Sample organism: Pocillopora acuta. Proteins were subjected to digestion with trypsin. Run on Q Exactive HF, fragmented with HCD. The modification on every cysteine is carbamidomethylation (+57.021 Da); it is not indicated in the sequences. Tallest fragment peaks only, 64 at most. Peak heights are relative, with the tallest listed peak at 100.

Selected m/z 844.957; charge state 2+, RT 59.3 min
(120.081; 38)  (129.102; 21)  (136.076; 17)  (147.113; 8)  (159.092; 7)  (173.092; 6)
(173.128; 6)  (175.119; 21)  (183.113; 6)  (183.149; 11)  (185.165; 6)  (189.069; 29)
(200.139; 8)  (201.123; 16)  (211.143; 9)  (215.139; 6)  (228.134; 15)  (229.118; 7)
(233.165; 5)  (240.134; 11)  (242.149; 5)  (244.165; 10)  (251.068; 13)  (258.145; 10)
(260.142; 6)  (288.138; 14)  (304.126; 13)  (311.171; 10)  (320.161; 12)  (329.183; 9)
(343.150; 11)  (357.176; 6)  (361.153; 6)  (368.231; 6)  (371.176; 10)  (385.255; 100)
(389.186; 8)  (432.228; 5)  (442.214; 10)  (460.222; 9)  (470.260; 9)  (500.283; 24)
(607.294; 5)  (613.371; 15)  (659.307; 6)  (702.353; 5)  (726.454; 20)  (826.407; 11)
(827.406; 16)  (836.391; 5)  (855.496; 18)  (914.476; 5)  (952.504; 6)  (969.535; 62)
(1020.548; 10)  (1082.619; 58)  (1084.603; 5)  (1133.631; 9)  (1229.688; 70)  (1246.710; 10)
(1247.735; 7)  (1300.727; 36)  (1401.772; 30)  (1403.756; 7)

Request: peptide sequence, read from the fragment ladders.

For the precursor at m/z 844.957 in charge state 2+, the neutral mass is 1687.899 Da.

y series, read from the C-terminus, starting from water plus a proton (19.018):
y1 175.119: +156.101 = R
y3 385.255: +210.136 = a mass that would fit L/I + P
y4 500.283: +115.028 = D
y5 613.371: +113.088 = L/I
y6 726.454: +113.083 = L/I
y7 855.496: +129.042 = E
y8 969.535: +114.039 = N
y9 1082.619: +113.084 = L/I
y10 1229.688: +147.069 = F
y11 1300.727: +71.039 = A
y12 1401.772: +101.045 = T
Spacing between the final y ion and MH+: 287.13 = a mass that would fit M + R, or T + W

b series from the N-terminal end, starting value H+ (1.007):
b2 189.069: +188.062 = a mass that would fit G + M, or S + T
b3 288.138: +99.069 = V
b4 389.186: +101.048 = T
b5 460.222: +71.036 = A
b6 607.294: +147.072 = F

From these steps alone: [188.062]VTAFLNELLD[210.136]R. L stands for leucine or isoleucine, which have the same mass.

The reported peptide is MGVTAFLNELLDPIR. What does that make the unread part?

188.062: MG, 188.062 by calculation
210.136: PI, 210.137 by calculation
The whole peptide comes to 1687.897 Da, against 1687.899 measured.

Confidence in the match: 0.99
Assigned peaks:
385.26	y3
1229.69	y10
969.54	y8
1082.62	y9
120.08	Imm-F
1300.73	y11
1401.77	y12
189.07	b2
500.28	y4
175.12	y1
726.45	y6
855.50	y7
201.12	int(VT)
613.37	y5
228.13	int(LN)
288.14	b3
320.16	int(TAF)
240.13	int(GVT-H2O)
183.15	int(PI-CO)
258.15	int(GVT)
371.18	b4-H2O
442.21	b5-H2O
460.22	b5
329.18	int(GVTA)
211.14	int(PI)
470.26	int(LNEL)
389.19	b4
200.14	int(LN-CO)
229.12	int(LD)
173.13	int(VT-CO)
368.23	y3-NH3
183.11	int(VT-H2O)
357.18	int(LNE)
260.14	a3
952.50	y8-NH3
173.09	int(TA)
432.23	a5
607.29	b6